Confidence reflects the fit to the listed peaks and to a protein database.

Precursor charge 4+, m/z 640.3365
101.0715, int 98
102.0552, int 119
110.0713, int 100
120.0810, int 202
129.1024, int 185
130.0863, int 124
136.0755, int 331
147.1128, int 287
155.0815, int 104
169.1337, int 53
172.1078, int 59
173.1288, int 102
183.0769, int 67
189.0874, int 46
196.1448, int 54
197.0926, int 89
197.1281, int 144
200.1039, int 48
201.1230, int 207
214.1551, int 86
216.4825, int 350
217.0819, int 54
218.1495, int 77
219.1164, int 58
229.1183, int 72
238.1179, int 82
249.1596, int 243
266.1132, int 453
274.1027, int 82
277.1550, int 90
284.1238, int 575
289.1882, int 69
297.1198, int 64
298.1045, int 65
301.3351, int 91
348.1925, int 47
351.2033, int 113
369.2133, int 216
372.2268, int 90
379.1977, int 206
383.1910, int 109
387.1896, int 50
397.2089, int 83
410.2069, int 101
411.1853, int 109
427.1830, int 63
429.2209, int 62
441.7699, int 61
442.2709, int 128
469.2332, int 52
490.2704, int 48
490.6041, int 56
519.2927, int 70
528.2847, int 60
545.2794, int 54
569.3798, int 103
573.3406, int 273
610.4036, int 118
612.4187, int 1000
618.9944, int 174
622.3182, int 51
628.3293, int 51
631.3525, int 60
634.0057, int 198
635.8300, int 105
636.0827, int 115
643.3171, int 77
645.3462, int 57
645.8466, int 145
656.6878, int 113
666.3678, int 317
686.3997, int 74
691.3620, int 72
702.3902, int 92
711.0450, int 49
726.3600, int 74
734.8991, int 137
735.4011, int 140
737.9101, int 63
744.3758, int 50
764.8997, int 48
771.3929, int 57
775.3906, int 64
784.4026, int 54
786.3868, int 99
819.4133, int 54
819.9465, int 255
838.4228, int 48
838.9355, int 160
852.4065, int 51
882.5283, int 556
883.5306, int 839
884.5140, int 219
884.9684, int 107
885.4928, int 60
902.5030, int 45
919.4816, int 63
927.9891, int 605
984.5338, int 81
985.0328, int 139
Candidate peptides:
1) QADLYISEGLHPRIITEGFEAAK - 99%
PTMs: none | Theoretical neutral mass: 2557.3177 Da | Explained intensity: 35% | Cleavages seen: 12 of 22 | Precursor neutral mass: 2557.317 Da
Assignments: 927.9891 y17(2+) | 136.0755 Y immonium | 666.3678 y12(2+) | 147.1128 y1 | 819.9465 y15(2+) | 201.1230 y2-NH3 | 120.0810 F immonium | 129.1024 y1-H2O | 618.9944 y17(3+) | 735.4011 y13(2+) 13C | 985.0328 y18(2+) 13C | 734.8991 y13(2+) | 130.0863 y1-NH3 | 102.0552 E immonium | 636.0827 p-NH3(4+) | 656.6878 y18(3+) | 411.1853 b4-NH3 | 635.8300 p-H2O(4+) | 410.2069 b4-H2O | 110.0713 H immonium | 101.0715 a1 | 274.1027 internal SEG | 984.5338 y18(2+) | 218.1495 y2 | 289.1882 y3 | 183.0769 b2-NH3 | 298.1045 b3-NH3 | 297.1198 b3-H2O | 919.4816 y17-NH3(2+) | 172.1078 a2 | 490.6041 y13(3+) 13C | 622.3182 y6 | 852.4065 y8 | 387.1896 internal ISEG | 711.0450 y19(3+) | 200.1039 b2 | 490.2704 y13(3+)

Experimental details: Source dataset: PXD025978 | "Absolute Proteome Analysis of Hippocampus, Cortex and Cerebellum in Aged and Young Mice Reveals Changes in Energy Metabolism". Species of origin: Mus musculus. The sample: strain: C57BL/10J; extract: SDS lysate, MED FASP LysC and trypsin digest. Cleavage enzyme: trypsin. The spectra come from Q Exactive HF, and fragmentation was by HCD.